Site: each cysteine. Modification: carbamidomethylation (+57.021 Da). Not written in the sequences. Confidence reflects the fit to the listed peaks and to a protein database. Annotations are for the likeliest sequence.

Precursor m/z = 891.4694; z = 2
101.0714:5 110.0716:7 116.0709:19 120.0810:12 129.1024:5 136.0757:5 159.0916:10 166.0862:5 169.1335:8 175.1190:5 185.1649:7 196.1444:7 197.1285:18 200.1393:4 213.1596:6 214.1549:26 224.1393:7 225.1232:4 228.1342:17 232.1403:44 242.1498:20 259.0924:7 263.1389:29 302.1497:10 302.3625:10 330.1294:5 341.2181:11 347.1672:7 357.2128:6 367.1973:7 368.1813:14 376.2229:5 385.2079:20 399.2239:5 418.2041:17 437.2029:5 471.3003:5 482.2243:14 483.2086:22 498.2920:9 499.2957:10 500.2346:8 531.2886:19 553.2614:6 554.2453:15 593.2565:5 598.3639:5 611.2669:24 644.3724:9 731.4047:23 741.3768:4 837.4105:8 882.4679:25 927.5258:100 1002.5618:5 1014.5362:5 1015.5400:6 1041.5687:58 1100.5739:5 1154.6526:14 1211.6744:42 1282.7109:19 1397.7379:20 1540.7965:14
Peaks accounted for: 927.5258 [y9], 1041.5687 [y10], 232.1403 [y2], 1211.6744 [y12], 214.1549 [a2], 882.4679 [parent-H2O²⁺], 611.2669 [b6-NH3], 731.4047 [y7], 483.2086 [b4-NH3], 242.1498 [b2], 385.2079 [b3], 1397.7379 [y14], 531.2886 [y5], 1282.7109 [y13], 197.1285 [int(PV)], 228.1342 [int(LN)], 418.2041 [y4], 554.2453 [b5-NH3], 368.1813 [b3-NH3], 482.2243 [b4-H2O], 1540.7965 [y15], 1154.6526 [y11], 644.3724 [y6], 500.2346 [b4], 837.4105 [b8-H2O], 169.1335 [int(PV-CO)], 347.1672 [y3], 259.0924 [int(E(+14.02)D)], 224.1393 [b2-H2O], 367.1973 [b3-H2O], 357.2128 [a3], 553.2614 [b5-H2O], 330.1294 [int(E(+14.02)DA)], 175.1190 [y1], 101.0714 [a1], 741.3768 [b7], 200.1393 [int(LN-CO)], 225.1232 [b2-NH3]
Top hit: QLE(+14.02)DAGLNPVSIIADGR (highly likely, 90%)
PTMs: methylation on E3; Molecular formula: C76H128N22O27; Cleavages seen: 14 of 16; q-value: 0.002; Neutral mass: 1780.924 Da

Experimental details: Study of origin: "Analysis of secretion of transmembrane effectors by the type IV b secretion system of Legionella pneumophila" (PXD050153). Biological source: Legionella pneumophila. Enzymatic digestion was performed using trypsin. Instrument and fragmentation method: Q Exactive, HCD.